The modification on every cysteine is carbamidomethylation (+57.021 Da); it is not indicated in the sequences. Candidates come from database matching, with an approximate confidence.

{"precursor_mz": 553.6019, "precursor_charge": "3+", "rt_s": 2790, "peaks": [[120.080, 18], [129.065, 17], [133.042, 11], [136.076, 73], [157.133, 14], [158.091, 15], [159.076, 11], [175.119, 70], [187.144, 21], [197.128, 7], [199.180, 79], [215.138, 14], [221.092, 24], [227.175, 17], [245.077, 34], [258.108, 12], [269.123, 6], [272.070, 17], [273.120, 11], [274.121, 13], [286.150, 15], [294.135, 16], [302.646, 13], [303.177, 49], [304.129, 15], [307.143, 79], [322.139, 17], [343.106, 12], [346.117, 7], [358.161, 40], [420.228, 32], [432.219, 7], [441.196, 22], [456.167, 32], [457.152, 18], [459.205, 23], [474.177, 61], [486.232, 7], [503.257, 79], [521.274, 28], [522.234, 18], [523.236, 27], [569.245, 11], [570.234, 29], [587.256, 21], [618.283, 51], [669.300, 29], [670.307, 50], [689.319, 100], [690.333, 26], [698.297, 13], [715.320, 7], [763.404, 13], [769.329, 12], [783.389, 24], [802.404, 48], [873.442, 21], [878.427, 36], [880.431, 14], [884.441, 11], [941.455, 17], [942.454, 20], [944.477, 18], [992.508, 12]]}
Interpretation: QCANLQAAIADAEQR
Match confidence: very high, 99%
PTMs: only the fixed ones; Formula: C66H111N23O25S; Theoretical neutral mass: 1657.7842 Da; Error: -0.2 ppm; Share of listed intensity explained: 44%; Backbone bonds with an ion: 11 of 14; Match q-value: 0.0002; Observed mass: 1657.784 Da
Fragment assignments:
* 175.119 = y1
* 303.177 = y2
* 432.219 = y3
* 503.257 = y4
* 618.283 = y5
* 689.319 = y6
* 802.404 = y7
* 873.442 = y8
* 944.477 = y9
* 474.177 = b4
* 587.256 = b5
* 715.320 = b6
* 158.091 = y1-NH3
* 286.150 = y2-NH3
* 486.232 = y4-NH3
* 272.070 = b2-NH3
* 343.106 = b3-NH3
* 456.167 = b4-H2O
* 457.152 = b4-NH3
* 569.245 = b5-H2O
* 570.234 = b5-NH3
* 698.297 = b6-NH3
* 769.329 = b7-NH3
* 258.108 = internal EQ
* 346.117 = internal CAN
* 133.042 = imm. C(cam)
Further peaks fit a co-eluting peptide: ILDELTLCK (2+, m/z 552.80): b2 227.175, y2 307.143, y3 420.228, y4 521.274, y6 763.404, y7 878.427

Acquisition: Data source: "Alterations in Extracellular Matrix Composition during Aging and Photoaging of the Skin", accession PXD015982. Species sampled: Homo sapiens. Recorded for this sample: material: skin, hip. The digesting enzyme was trypsin. Analysis was carried out on LTQ Orbitrap Velos.